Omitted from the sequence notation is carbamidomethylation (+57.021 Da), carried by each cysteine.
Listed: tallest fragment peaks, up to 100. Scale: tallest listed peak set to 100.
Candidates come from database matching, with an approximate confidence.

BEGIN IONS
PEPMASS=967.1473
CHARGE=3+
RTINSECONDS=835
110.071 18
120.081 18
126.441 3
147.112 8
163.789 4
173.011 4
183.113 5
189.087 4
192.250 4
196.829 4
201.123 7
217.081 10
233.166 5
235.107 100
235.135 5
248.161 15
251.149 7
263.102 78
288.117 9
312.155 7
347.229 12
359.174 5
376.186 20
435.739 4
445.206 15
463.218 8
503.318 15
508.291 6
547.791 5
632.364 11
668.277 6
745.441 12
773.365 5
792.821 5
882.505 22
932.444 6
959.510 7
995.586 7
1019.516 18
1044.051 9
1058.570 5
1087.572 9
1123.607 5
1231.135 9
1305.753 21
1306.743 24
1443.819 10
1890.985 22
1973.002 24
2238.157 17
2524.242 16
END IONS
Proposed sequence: DFLSEASIM(ox)GQFDHPNVIHLEGVVTK [fairly high, 90%]
Modifications: oxidation on M9
Formula: C129H199N33O41S
Error: -0.7 ppm
Matched intensity: 65%
Backbone bonds with an ion: 12 of 25
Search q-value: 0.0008
Measured neutral mass: 2898.420 Da
Order not fixed by the main ion series: D1-F2, E5-H14, P15-V17, G22-V23
Ions assigned:
110.071  immonium H
120.081  immonium F
147.112  y_1
183.113  int. LS-H2O
189.087  int. SE-CO
201.123  int. LS
217.081  int. SE
235.107  a_2
248.161  y_2
251.149  int. IH
263.102  b_2
288.117  int. SEA
347.229  y_3
376.186  b_3
445.206  b_4-H2O
463.218  b_4
503.318  y_5
632.364  y_6
745.441  y_7
882.505  y_8
995.586  y_9
1305.753  y_12
2524.242  y_23

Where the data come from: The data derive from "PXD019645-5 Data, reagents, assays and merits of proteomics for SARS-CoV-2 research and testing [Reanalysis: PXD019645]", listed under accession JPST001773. Enzyme used for proteolysis: trypsin. The experiment used Orbitrap Fusion Lumos as its mass spectrometer.